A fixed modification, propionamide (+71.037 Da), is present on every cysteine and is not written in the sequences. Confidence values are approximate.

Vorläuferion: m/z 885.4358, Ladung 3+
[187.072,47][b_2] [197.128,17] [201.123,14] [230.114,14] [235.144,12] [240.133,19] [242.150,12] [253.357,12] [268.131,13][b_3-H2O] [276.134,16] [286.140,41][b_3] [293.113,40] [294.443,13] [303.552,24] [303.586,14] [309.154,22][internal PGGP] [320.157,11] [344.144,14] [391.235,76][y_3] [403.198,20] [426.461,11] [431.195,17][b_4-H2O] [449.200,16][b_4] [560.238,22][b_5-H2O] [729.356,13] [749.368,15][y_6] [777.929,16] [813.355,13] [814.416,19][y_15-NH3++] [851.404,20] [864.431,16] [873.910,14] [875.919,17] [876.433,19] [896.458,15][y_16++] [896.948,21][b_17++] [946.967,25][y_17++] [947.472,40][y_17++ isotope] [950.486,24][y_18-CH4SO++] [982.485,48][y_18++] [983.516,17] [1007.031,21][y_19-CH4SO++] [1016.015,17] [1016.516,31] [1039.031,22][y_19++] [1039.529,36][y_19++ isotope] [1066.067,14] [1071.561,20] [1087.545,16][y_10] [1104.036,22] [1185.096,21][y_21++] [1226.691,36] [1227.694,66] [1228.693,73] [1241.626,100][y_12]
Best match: EGVYELATFQM(+15.99)KPGGPALWGDPFK [99%]
PTMs: oxidation on M11
Calculated mass: 2653.2887 Da
Backbone bonds with an ion: 12 of 23
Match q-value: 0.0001
From protein: Nipsnap homolog 3A (NIPSNAP3A, G3X6L8)
Position in protein: 143-166
Organism: Bos taurus
Neutral mass: 2653.286 Da

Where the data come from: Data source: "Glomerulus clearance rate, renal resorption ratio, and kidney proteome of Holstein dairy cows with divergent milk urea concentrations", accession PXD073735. Origin (species): Bos taurus. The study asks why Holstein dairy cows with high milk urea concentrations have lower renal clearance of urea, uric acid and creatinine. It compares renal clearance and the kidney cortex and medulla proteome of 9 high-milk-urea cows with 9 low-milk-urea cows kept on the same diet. Sample conditions: strain: German Holstein; material: kidney cortex and medulla; medium: total mixed ration, 15% crude protein. Peptides were generated by digestion with trypsin. The instrument used was Q Exactive HF.